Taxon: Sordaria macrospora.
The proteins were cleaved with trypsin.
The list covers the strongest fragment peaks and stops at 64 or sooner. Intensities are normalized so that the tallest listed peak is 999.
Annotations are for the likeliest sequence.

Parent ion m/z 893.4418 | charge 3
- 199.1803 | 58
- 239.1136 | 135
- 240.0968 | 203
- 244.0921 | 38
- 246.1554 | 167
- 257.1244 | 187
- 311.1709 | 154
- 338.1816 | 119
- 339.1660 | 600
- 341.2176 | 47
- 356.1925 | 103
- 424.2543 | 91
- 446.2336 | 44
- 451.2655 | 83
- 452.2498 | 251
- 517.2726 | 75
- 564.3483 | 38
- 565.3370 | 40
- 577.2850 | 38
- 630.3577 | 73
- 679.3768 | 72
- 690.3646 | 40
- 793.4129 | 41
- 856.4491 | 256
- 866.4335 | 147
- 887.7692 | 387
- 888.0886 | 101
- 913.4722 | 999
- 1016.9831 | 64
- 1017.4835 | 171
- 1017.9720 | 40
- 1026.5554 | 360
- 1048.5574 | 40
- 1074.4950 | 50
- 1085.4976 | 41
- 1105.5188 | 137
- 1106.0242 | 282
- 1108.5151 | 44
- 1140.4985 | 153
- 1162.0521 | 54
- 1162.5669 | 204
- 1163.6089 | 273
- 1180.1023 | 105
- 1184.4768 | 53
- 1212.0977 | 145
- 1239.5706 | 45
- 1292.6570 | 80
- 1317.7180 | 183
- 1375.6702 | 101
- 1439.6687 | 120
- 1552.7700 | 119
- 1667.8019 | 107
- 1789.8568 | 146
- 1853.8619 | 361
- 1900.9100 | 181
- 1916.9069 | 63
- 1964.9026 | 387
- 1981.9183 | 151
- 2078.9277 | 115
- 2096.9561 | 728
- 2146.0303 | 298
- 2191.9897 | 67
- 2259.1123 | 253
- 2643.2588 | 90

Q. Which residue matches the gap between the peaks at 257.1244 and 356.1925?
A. The two peaks differ by 99.0681; this matches valine (V), residue mass 99.0684.

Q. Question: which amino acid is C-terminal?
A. Arginine, R.

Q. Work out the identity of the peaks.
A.
246.16,y2 +AR
446.23,y4 +AE
517.27,y5 +A
630.36,y6 +L
856.45,y8 +PE
913.47,y9 +G
1026.56,y10 +L
1163.61,y11 +H
1292.66,y12 +E
1552.77,y14 +IM[Oxidation]
1667.80,y15 +D
1853.86,y17 +GE
1981.92,y18 +Q
2096.96,y19 +D
1105.52,y20²⁺ +L
1162.05,y21²⁺ +L
257.12,b2 +QQ
356.19,b3 +V
1789.86,y17-CH4SO
1964.90,y18-NH3
2078.93,y19-H2O
2146.03,y20-CH4SO
2259.11,y21-CH4SO
239.11,b2-H2O
240.10,b2-NH3
338.18,b3-H2O
339.17,b3-NH3
451.27,b4-H2O
452.25,b4-NH3
564.35,b5-H2O
565.34,b5-NH3
679.38,b6-H2O
1108.52,b10-H2O
887.77,precursor-NH3³⁺
244.09,int(DQ)
341.22,int(QVL)
1106.02,y20²⁺ 13C

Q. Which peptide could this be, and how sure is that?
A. QQVLLDQGEDIM[Oxidation]EHLGPELAAEAR
How sure: 99%

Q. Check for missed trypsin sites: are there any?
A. No missed cleavages.

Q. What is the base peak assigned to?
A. m/z 913.4722 is identified as y9, representing the last 9 residues (GPELAAEAR), charge 1+.

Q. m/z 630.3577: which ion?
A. m/z 630.3577 represents y6, namely the last 6 residues (LAAEAR), charge 1+.